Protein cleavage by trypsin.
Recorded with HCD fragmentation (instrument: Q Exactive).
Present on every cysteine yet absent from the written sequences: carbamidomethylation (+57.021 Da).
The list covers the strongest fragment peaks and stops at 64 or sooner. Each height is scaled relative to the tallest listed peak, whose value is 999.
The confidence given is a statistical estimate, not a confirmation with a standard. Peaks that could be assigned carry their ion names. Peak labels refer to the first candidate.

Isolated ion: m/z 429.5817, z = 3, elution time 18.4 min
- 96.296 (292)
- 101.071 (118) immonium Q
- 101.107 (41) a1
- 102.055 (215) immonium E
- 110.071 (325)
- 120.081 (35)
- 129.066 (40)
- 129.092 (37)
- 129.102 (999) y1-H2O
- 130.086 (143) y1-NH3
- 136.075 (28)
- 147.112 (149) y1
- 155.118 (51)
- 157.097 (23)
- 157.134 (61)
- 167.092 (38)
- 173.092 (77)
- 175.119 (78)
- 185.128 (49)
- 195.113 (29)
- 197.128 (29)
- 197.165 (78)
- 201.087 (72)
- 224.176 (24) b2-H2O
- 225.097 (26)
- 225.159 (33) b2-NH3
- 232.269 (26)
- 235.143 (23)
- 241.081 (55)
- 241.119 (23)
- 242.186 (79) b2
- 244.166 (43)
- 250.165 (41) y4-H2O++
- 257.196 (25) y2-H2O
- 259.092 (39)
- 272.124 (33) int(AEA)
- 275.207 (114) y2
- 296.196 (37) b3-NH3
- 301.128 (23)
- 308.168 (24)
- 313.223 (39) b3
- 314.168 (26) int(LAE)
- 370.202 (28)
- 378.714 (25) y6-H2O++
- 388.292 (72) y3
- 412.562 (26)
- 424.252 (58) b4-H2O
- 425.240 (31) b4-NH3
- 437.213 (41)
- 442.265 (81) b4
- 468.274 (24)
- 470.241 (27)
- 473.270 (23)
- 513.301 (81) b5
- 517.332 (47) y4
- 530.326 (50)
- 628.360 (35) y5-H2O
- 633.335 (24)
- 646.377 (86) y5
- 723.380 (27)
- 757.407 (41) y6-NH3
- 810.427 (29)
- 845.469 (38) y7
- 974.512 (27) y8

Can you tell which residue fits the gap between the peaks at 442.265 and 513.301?
gap=71.036; residue=alanine (A); residue mass=71.037

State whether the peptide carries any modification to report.
No modifications to list.

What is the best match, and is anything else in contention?
KLAEAQEELKK (confidence 0.99)

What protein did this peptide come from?
Protein YqjC (yqjC, P42616), residues 106 to 116.